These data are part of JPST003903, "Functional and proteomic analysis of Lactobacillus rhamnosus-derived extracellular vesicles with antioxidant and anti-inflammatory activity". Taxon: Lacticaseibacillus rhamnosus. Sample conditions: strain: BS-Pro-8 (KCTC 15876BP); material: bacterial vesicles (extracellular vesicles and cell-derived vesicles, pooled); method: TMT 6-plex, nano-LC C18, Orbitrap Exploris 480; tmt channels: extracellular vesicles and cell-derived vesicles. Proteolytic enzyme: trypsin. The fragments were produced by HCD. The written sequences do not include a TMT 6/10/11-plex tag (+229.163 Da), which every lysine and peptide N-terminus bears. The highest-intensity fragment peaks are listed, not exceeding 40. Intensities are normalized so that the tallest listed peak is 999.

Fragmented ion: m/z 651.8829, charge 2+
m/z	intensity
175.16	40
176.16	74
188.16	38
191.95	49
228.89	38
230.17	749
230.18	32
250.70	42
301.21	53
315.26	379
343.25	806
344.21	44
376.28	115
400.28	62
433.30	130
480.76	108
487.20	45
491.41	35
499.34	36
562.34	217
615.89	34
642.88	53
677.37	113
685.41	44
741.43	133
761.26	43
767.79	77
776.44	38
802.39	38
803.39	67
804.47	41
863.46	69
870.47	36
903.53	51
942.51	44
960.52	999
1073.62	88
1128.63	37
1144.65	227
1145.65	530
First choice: LPSVDEGK
Posterior probability: 0.90
Mods: only the fixed ones; Formula: C52[13C]8H101N11[15N]2O18; Theoretical neutral mass: 1301.7597 Da; Error: -6.5 ppm; Share of listed intensity explained: 69%; Backbone bonds with an ion: 7 of 7; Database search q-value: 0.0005; Order not fixed by the main ion series: none
Identified fragments:
- y7, 960.52
- b1, 343.25
- cleaved tag, 230.17
- a1, 315.26
- y3, 562.34
- b5, 741.43
- y2, 433.30
- y1, 376.28
- y4, 677.37
- y7 2+, 480.76
- y6, 863.46
- parent-H2O 2+, 642.88
- y7-H2O, 942.51
- y5, 776.44
- a3, 499.34
- b6, 870.47